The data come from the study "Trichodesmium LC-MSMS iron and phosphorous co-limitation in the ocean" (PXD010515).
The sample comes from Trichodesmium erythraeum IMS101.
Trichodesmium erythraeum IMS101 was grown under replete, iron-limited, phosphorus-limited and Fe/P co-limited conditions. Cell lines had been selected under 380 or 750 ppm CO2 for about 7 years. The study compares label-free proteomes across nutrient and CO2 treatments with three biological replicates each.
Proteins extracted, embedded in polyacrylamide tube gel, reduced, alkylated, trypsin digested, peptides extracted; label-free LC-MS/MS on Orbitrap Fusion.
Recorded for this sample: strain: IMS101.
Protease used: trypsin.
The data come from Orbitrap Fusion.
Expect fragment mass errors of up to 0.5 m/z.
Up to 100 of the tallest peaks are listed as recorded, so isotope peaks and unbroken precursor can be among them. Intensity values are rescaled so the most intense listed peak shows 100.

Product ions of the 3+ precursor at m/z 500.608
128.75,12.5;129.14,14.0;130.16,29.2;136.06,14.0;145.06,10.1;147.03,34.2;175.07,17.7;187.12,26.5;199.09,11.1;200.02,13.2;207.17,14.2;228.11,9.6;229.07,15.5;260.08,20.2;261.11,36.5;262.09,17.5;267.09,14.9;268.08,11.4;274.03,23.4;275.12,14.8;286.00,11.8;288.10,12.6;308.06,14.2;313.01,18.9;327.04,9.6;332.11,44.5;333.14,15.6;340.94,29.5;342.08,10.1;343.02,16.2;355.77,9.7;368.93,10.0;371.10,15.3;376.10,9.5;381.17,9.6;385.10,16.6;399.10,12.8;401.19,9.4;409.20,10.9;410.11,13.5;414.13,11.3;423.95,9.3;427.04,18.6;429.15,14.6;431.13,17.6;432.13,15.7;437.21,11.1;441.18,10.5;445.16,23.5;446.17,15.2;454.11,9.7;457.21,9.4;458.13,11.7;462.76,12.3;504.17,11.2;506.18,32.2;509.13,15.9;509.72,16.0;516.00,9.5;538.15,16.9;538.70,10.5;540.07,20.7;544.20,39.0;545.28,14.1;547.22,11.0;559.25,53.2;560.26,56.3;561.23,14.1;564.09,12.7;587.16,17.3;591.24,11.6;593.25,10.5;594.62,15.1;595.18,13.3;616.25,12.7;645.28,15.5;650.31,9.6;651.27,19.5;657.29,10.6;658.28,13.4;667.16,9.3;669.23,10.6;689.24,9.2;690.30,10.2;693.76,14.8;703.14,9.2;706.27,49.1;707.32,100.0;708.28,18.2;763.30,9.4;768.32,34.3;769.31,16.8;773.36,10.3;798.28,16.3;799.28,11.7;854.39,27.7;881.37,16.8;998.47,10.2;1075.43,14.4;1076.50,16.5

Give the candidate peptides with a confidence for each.
LPTLGHITYDELK
Confidence in the match: confident, 99%

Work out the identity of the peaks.
136.06: Y immonium; 147.03: y1; 260.08: y2; 441.18: y7(2+); 504.17: y4; 509.72: y8(2+); 538.15: y9(2+); 645.28: y11(2+); 667.16: y5; 693.76: y12(2+); 768.32: y6; 769.31: y6 isotope; 881.37: y7; 1075.43: y9

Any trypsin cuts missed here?
No, none.

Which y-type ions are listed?
y1, y2, y4, y5, y6, y7, y8, y9, y11 and y12.

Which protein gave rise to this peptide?
Methionine synthase (Tery_2492, Q111X5), residues 140 to 152.